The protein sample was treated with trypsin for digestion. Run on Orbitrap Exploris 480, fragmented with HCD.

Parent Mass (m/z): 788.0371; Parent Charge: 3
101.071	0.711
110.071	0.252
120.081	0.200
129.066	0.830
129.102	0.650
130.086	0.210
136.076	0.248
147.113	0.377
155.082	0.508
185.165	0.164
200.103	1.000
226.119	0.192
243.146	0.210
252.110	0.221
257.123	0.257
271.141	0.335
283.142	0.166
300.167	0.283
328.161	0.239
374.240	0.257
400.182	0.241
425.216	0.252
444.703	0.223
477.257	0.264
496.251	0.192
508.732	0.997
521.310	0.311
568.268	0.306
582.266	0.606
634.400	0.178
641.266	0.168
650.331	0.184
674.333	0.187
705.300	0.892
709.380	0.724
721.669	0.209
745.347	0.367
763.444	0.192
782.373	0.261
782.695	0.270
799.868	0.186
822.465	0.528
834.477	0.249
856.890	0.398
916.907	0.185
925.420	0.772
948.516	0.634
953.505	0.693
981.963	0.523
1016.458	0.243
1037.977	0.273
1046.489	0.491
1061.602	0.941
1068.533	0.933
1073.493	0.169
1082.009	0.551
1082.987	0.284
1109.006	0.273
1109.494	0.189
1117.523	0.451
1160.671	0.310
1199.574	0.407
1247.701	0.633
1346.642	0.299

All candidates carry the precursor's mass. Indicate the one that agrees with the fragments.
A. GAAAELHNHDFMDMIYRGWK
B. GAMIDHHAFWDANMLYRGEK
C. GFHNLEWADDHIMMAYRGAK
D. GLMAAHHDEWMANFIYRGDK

A

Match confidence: 0.99
Interpreted peaks: 101.071 = a(2), 110.071 = imm. H, 120.081 = imm. F, 129.066 = b(2), 129.102 = y(1)-H2O, 130.086 = y(1)-NH3, 136.076 = imm. Y, 147.113 = y(1), 200.103 = b(3), 243.146 = a(4), 252.110 = int(HN), 271.141 = b(4), 400.182 = b(5), 477.257 = y(7)^2, 508.732 = b(10)^2, 582.266 = b(11)^2, 650.331 = b(7), 705.300 = b(13)^2, 709.380 = y(5), 721.669 = y(17)^3, 745.347 = y(18)^3, 799.868 = y(12)^2, 822.465 = y(6), 856.890 = y(13)^2, 916.907 = y(14)-NH3^2, 925.420 = y(14)^2, 953.505 = y(7), 981.963 = y(15)^2, 1016.458 = b(10), 1037.977 = y(16)-NH3^2, 1046.489 = y(16)^2, 1068.533 = y(8), 1073.493 = y(17)-NH3^2, 1082.009 = y(17)^2, 1109.006 = y(18)-NH3^2, 1117.523 = y(18)^2, 1199.574 = y(9), 1346.642 = y(10)
Probably mixed in: GAAGASVLNAELFVQK (2+, m/z 787.93): 257.123 = b(4), 328.161 = b(5), 374.240 = y(3), 521.310 = y(4), 834.477 = y(7), 948.516 = y(8), 1061.602 = y(9), 1160.671 = y(10), 1247.701 = y(11)